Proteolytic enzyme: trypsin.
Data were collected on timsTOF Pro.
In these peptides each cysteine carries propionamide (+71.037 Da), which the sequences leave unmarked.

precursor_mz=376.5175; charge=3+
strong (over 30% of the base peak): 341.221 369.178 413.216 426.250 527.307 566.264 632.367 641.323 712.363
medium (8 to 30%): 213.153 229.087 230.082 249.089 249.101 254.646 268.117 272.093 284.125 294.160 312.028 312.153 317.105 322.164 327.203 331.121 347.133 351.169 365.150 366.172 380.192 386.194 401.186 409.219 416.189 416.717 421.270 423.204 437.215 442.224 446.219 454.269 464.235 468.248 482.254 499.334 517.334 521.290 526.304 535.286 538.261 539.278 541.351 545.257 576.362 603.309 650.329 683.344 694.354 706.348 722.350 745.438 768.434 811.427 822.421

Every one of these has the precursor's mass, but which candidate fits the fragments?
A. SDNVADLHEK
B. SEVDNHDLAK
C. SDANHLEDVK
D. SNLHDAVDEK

Best fit: A
Matched b and y fragment ions: 6 for A, 0 for B, 0 for C and 2 for D.

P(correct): 0.99
Labelled peaks:
* 254.65 = y4-H2O++
* 317.11 = b3
* 380.19 = internal LHE
* 413.22 = y3
* 437.22 = internal ADLH
* 526.30 = y4
* 641.32 = y5
* 694.35 = y6-H2O
* 712.36 = y6
* 811.43 = y7